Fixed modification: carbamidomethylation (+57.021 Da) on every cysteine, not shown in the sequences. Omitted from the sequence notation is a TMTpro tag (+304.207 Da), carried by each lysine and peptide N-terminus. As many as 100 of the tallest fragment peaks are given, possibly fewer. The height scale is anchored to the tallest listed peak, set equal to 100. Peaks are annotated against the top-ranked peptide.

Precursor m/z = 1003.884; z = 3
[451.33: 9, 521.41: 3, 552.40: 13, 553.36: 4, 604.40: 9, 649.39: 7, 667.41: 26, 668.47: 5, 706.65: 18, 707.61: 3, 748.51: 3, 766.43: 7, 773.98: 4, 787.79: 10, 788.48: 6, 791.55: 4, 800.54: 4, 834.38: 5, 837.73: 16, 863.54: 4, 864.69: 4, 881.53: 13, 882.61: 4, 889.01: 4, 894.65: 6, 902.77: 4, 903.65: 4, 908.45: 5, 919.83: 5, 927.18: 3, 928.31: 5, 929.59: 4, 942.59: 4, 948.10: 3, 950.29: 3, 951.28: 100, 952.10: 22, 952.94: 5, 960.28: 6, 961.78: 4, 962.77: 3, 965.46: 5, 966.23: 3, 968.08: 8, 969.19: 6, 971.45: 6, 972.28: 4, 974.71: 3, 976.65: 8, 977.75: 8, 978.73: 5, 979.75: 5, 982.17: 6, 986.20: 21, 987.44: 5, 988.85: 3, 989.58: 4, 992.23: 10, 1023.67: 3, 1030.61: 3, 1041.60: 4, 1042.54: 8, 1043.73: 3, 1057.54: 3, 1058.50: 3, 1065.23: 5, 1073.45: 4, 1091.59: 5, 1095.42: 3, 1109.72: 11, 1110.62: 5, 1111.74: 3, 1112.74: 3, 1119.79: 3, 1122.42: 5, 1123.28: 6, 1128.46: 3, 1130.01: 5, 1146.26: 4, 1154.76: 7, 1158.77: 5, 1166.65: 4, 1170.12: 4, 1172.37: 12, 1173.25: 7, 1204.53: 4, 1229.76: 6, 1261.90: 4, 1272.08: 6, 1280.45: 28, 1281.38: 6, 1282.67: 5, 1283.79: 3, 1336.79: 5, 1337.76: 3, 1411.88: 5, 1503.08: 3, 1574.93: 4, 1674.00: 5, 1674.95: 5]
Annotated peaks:
y1 +K 451.33
y2 +T 552.40
y3 +D 667.41
y4 +V 766.43
y5 +D 881.53
y7 +VE 1109.72
y9 +NL 1336.79
b3 +NNA 604.40
b5 +PV 800.54
b8 +QIL 1154.76
b10 +QE 1411.88
b10++ 706.65
b11 +Y 1574.93
b11++ 787.79
b12 +V 1674.00
b12++ 837.73
b14++ +NL 951.28
b18++ 1172.37
b20++ +DT 1280.45
y3-H2O 649.39
y4-H2O 748.51
y5-H2O 863.54
y7-H2O 1091.59
y2 isotope 553.36
y3 isotope 668.47
y5 isotope 882.61
y7 isotope 1110.62
y9 isotope 1337.76
b12 isotope 1674.95
Best match: NNAPVQILQEYVNLVEDVDTK (confident, 99%)
Modified residues: only the fixed ones
Theoretical neutral mass: 3008.6316 Da
Explained intensity: 50%
Bonds covered: 12 of 20
From protein: Spermatogenesis-defective protein 39 homolog (VIPAS39, Q9H9C1)
Residues: 417-437
Organism: Homo sapiens
Observed mass: 3008.630 Da
Residues whose order the peaks leave open: N1-A3, P4-V5, Q6-L8, Q9-E10, N13-L14, V15-E16

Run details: The sample originates from Homo sapiens. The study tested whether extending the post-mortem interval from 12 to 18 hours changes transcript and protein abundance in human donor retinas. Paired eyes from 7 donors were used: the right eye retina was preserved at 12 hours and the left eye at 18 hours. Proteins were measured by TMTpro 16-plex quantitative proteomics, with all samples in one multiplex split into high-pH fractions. Recorded for this sample: material: retina (macular punch inferior to fovea); mixed in multiplex: post-mortem interval 12 h and 18 h, 7 donors; fraction: high pH fraction 28% acetonitrile. Proteins were digested with trypsin. Data were collected with CID fragmentation on Orbitrap Eclipse. Fragment tolerance: 0.5 m/z.